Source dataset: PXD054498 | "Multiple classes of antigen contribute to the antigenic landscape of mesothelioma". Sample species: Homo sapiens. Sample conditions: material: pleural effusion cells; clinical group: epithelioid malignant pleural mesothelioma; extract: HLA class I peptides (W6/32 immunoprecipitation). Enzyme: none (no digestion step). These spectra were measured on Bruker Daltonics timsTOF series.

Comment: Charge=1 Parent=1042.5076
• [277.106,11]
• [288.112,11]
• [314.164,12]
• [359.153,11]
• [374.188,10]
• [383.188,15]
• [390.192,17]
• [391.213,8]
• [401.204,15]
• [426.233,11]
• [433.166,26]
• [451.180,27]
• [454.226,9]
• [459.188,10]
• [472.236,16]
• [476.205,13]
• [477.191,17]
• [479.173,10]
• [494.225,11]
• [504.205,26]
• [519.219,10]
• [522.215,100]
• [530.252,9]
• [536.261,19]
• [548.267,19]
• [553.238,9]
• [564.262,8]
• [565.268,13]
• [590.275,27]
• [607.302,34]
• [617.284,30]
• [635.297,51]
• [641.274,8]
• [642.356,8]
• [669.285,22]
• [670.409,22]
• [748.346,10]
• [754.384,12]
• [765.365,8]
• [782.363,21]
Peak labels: 451.180: b4; 522.215: b5 +A; 635.297: b6 +I; 782.363: b7 +F; 433.166: b4-18; 504.205: b5-18; 617.284: b6-18; 494.225: a5; 607.302: a6; 754.384: a7; 401.204: int SEAI
Top candidate: AYSEAIFEL, 95%
Mods: none | Cleavages seen: 4 of 8 | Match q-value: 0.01 | Protein: Up-regulator of cell proliferation (URGCP, Q8TCY9) | Protein positions: 894-902 | Protein's organism: Homo sapiens | Neutral mass: 1041.500 Da